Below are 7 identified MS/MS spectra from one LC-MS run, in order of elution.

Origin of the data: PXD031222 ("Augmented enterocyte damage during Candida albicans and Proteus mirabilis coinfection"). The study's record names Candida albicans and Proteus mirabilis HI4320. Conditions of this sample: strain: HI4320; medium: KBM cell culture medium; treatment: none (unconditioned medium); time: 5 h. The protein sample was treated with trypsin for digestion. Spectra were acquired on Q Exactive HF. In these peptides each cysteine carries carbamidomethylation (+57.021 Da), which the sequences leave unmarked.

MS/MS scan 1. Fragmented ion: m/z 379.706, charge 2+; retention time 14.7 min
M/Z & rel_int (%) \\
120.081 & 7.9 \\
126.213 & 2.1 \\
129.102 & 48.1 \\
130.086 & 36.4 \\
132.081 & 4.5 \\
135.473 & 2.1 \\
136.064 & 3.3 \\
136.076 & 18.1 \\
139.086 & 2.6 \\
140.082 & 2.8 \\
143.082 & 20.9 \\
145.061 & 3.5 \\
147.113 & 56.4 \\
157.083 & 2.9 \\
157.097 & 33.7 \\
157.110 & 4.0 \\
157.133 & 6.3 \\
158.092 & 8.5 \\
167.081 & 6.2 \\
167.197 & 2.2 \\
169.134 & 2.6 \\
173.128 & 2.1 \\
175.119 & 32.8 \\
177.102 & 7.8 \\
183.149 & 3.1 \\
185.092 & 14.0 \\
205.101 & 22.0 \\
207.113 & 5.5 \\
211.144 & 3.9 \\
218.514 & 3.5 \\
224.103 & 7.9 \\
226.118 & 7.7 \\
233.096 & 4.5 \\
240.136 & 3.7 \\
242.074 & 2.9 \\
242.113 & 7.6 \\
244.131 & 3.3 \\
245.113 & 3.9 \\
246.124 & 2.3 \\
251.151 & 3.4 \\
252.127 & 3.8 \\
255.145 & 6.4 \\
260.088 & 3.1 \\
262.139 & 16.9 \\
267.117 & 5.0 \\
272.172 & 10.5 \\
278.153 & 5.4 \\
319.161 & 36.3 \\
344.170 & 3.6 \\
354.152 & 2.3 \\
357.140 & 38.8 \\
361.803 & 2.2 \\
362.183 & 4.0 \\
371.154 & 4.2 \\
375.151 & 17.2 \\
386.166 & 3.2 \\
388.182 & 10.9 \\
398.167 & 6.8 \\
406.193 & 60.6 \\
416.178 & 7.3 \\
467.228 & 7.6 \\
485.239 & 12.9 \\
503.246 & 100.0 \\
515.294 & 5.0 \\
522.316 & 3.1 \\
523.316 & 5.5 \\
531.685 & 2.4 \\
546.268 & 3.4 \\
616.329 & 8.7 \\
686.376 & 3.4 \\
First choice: AAIPSGDK
Estimated confidence: very high
Order not fixed by the main ion series: none
Labelled peaks: y1-H2O = 129.10, y1-NH3 = 130.09, b2 = 143.08, int. SG = 145.06, y1 = 147.11, int. PS-CO = 157.10, int. PS-H2O = 167.08, int. IP-CO = 183.15, int. PS = 185.09, int. IP = 211.14, int. PSG-H2O = 224.10, int. PSG = 242.11, y2-H2O = 244.13, y2-NH3 = 245.11, y5++ = 252.13, int. SGD = 260.09, y2 = 262.14, y3 = 319.16, int. PSGD = 357.14, y4-H2O = 388.18, y4 = 406.19, y5-H2O = 485.24, y5 = 503.25, y6 = 616.33

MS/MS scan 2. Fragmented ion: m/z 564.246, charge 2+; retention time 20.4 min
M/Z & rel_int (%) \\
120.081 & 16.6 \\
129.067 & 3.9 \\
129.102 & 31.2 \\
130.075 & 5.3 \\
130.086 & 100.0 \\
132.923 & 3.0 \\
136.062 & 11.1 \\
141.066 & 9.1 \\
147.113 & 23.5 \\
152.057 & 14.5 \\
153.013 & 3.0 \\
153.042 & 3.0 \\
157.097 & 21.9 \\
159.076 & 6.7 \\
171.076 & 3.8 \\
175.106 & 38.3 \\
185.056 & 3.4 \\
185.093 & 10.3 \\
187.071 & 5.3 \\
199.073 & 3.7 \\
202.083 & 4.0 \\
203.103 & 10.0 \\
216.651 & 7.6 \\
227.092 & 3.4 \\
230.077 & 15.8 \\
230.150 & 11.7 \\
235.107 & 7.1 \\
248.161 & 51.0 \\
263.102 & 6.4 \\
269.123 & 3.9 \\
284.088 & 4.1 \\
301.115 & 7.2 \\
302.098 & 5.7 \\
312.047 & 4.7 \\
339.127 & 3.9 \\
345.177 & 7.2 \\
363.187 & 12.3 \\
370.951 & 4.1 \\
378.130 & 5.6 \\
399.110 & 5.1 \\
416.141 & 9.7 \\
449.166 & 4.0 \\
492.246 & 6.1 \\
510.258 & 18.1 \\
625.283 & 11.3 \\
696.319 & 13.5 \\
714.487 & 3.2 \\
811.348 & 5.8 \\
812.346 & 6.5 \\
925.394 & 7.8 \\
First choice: TTNDADFDTK
Estimated confidence: very high
Order not fixed by the main ion series: none
Labelled peaks: immonium F = 120.08, y1-H2O = 129.10, y1-NH3 = 130.09, y1 = 147.11, int. DA-CO = 159.08, a2 = 175.11, b2-H2O = 185.09, int. DA = 187.07, int. ND-CO = 202.08, b2 = 203.10, int. ND = 230.08, y2-H2O = 230.15, int. DF-CO = 235.11, y2 = 248.16, int. DF = 263.10, int. NDA = 301.12, int. DAD = 302.10, y3-H2O = 345.18, y3 = 363.19, int. DFD = 378.13, int. NDAD = 416.14, int. DADF = 449.17, y4-H2O = 492.25, y4 = 510.26, y5 = 625.28, y6 = 696.32, y7 = 811.35, y8 = 925.39

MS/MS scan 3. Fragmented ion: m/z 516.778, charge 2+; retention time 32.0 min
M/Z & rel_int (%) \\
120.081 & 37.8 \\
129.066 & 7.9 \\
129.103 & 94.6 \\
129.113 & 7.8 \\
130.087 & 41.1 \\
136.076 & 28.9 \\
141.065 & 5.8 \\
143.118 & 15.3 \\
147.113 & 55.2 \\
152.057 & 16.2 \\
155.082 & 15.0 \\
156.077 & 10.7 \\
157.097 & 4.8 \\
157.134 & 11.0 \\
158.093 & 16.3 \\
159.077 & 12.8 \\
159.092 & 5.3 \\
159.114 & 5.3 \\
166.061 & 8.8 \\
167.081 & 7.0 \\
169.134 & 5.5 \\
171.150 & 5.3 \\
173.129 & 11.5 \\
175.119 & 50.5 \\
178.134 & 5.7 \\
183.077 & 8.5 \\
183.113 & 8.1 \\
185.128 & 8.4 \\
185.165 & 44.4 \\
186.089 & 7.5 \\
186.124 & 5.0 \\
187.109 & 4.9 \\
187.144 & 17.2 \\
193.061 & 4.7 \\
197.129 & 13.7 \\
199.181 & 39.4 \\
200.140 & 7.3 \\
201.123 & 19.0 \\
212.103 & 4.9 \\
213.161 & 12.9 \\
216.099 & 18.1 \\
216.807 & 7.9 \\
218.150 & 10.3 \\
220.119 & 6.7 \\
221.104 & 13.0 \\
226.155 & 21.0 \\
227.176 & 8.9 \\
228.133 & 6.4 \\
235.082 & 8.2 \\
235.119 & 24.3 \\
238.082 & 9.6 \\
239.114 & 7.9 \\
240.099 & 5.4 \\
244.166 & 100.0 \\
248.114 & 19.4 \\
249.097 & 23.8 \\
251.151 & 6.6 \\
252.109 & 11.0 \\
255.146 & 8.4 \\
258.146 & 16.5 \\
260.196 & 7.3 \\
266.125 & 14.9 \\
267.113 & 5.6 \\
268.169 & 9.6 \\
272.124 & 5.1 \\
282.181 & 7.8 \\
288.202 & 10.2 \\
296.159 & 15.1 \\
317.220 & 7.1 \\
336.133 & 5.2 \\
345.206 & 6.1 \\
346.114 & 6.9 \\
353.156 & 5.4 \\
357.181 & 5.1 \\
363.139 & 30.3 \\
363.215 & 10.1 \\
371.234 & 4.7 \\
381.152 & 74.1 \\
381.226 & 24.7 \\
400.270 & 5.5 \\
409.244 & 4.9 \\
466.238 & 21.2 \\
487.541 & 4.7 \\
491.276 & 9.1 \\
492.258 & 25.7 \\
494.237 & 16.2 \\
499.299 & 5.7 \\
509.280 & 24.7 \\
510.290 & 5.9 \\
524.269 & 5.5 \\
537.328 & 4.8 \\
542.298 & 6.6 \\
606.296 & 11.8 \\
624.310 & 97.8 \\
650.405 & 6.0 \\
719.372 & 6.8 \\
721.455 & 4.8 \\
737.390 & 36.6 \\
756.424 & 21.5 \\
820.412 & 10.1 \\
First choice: [-17.0265]-QALIDQHPK
Estimated confidence: very high
Order not fixed by the main ion series: Q1-A2
Labelled peaks: y1-H2O = 129.10, y1-NH3 = 130.09, y1 = 147.11, a2 = 155.08, b2 = 183.08, y2-H2O = 226.16, y2 = 244.17, y4++ = 255.15, a3 = 268.17, b3 = 296.16, y3-H2O = 363.22, int. DQH = 381.15, y3 = 381.23, b4 = 409.24, y4-H2O = 491.28, y4-NH3 = 492.26, int. IDQH = 494.24, y4 = 509.28, b5 = 524.27, y5-H2O = 606.30, y5 = 624.31, y6-H2O = 719.37, y6 = 737.39

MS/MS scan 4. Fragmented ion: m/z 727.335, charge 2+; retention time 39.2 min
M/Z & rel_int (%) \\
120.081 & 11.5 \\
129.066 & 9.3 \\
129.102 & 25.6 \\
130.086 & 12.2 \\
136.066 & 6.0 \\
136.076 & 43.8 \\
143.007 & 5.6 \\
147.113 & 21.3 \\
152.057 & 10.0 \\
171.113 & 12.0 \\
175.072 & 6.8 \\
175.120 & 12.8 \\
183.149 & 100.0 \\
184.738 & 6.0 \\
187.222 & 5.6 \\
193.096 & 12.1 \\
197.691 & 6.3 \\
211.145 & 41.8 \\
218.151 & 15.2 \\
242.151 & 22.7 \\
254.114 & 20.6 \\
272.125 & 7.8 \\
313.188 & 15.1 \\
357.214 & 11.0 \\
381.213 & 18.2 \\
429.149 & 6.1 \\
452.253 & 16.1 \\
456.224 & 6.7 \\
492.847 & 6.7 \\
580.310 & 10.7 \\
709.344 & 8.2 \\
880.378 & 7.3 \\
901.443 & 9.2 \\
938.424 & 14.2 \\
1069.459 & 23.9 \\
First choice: SSPIMNDEQAYAK
Estimated confidence: very high
Order not fixed by the main ion series: N6-D7
Labelled peaks: y1-H2O = 129.10, y1-NH3 = 130.09, immonium Y = 136.08, y1 = 147.11, b2 = 175.07, y2 = 218.15, b3-H2O = 254.11, b3 = 272.13, y3 = 381.21, y4 = 452.25, y5 = 580.31, y6 = 709.34, y8 = 938.42, y9 = 1069.46

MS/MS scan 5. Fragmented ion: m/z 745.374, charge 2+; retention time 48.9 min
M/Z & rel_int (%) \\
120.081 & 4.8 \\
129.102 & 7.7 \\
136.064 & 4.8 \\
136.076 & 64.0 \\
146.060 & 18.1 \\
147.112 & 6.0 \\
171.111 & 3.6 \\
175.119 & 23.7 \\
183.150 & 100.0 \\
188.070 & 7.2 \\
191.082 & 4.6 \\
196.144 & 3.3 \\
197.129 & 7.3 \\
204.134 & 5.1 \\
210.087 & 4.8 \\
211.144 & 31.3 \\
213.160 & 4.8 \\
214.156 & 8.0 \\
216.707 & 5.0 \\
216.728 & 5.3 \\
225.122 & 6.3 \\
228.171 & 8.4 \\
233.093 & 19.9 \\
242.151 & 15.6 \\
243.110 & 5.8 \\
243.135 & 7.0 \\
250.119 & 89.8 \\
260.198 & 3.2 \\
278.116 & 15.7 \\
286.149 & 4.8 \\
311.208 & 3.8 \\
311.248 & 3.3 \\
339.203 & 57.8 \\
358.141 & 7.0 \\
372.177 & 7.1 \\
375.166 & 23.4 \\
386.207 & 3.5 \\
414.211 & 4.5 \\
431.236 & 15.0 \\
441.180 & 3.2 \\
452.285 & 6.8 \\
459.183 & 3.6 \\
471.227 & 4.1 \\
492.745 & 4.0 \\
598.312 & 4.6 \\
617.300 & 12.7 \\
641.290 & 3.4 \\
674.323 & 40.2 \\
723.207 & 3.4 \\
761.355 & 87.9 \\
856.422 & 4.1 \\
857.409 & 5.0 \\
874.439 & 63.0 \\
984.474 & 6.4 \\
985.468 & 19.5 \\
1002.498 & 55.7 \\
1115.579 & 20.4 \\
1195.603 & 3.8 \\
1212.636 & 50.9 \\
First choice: NYPIQLSGGEQQR
Estimated confidence: very high
Order not fixed by the main ion series: N1-Y2, G9-E10
Labelled peaks: immonium Y = 136.08, y1 = 175.12, int. PI-CO = 183.15, int. PI = 211.14, int. IQ-CO = 214.16, int. IQ = 242.15, a2 = 250.12, b2 = 278.12, y2-NH3 = 286.15, int. PIQ = 339.20, b3-NH3 = 358.14, y7-H2O++ = 372.18, b3 = 375.17, y3-NH3 = 414.21, y3 = 431.24, int. PIQL = 452.29, b4-NH3 = 471.23, y9-H2O++ = 492.75, y11-NH3++ = 598.31, y5 = 617.30, y6 = 674.32, y7 = 761.36, b8-NH3 = 856.42, y8-NH3 = 857.41, y8 = 874.44, y9-NH3 = 985.47, y9 = 1002.50, y10 = 1115.58, y11-NH3 = 1195.60, y11 = 1212.64

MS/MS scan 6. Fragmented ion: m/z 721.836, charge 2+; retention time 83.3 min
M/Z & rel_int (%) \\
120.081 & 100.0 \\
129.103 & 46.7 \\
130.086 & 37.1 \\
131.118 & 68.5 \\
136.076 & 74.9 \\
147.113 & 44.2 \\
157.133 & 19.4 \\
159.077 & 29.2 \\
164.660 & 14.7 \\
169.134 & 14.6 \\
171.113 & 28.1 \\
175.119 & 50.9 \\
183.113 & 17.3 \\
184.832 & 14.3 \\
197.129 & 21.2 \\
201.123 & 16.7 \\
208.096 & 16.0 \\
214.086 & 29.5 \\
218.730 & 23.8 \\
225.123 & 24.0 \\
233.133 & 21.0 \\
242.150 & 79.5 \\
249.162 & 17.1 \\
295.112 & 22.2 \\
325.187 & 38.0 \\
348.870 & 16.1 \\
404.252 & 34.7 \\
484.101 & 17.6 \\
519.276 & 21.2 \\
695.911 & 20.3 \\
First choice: LQFM[+15.9949]LCDDGSIK
Estimated confidence: high
Order not fixed by the main ion series: L1-Q2, F3-D7, G9-I11
Labelled peaks: immonium F = 120.08, y1-H2O = 129.10, y1-NH3 = 130.09, y1 = 147.11, b2-NH3 = 225.12, b2 = 242.15, y4 = 404.25, y5 = 519.28

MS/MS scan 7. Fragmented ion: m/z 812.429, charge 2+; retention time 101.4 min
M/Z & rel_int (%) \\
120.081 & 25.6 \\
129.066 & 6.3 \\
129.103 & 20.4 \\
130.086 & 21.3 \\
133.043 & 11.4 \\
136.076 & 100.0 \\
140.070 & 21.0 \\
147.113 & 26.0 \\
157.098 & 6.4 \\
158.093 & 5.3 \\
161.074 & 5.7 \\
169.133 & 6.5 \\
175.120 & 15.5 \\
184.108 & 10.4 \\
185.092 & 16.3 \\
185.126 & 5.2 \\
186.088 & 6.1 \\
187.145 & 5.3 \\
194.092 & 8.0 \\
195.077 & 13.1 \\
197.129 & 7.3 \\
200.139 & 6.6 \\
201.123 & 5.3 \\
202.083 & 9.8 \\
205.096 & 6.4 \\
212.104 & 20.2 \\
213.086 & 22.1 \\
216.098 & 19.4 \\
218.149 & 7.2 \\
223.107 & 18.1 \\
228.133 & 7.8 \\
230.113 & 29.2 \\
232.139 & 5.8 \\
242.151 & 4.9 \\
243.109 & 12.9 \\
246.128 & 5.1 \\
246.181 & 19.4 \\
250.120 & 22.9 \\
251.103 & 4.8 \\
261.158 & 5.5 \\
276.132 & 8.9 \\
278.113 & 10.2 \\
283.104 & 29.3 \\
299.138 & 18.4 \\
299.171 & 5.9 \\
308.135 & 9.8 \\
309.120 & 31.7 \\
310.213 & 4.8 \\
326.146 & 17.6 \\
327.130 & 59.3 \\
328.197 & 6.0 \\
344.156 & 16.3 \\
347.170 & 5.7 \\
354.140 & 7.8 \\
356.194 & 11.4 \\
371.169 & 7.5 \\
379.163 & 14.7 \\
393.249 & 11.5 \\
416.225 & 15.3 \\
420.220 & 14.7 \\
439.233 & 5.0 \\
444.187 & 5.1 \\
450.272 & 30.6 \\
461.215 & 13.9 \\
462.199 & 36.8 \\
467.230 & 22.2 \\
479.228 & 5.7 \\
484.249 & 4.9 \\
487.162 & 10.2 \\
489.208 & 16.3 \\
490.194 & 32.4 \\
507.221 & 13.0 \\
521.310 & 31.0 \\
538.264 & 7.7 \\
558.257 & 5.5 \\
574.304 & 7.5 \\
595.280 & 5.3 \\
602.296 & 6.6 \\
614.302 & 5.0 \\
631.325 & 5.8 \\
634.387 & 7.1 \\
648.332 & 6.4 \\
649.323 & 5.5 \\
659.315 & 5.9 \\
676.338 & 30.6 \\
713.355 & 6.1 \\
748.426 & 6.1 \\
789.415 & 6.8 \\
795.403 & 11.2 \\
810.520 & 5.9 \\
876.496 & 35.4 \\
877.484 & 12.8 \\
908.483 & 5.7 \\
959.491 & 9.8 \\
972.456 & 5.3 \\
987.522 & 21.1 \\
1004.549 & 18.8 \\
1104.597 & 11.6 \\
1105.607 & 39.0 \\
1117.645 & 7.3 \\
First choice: QTNYIQGANIAGFVK
Estimated confidence: very high
Order not fixed by the main ion series: Q1-T2, G7-A8
Labelled peaks: immonium F = 120.08, int. GA = 129.07, y1-H2O = 129.10, y1-NH3 = 130.09, immonium Y = 136.08, y1 = 147.11, int. QG-CO = 158.09, int. IA = 185.13, int. QG = 186.09, int. NI-CO = 200.14, int. GF = 205.10, b2-H2O = 212.10, b2-NH3 = 213.09, int. TN = 216.10, int. NI = 228.13, b2 = 230.11, int. IQ = 242.15, int. GAN = 243.11, y2 = 246.18, int. NY-CO = 250.12, int. AGF = 276.13, int. NY = 278.11, int. IQG = 299.17, b3-H2O = 326.15, b3-NH3 = 327.13, b3 = 344.16, int. GANI = 356.19, int. QGAN = 371.17, int. TNY = 379.16, y3 = 393.25, y4 = 450.27, b4-H2O = 489.21, b4-NH3 = 490.19, b4 = 507.22, y5 = 521.31, b5-H2O = 602.30, y6 = 634.39, y7 = 748.43, y9 = 876.50, b9-H2O = 972.46, y10-NH3 = 987.52, y10 = 1004.55, y11 = 1117.65
Further peaks fit a co-eluting peptide: GMSNQPVLFLDSTGR (2+, m/z 811.40): y1 = 175.12, y2 = 232.14, y4 = 420.22, y6 = 648.33, y7 = 795.40, y8 = 908.48, y10 = 1104.60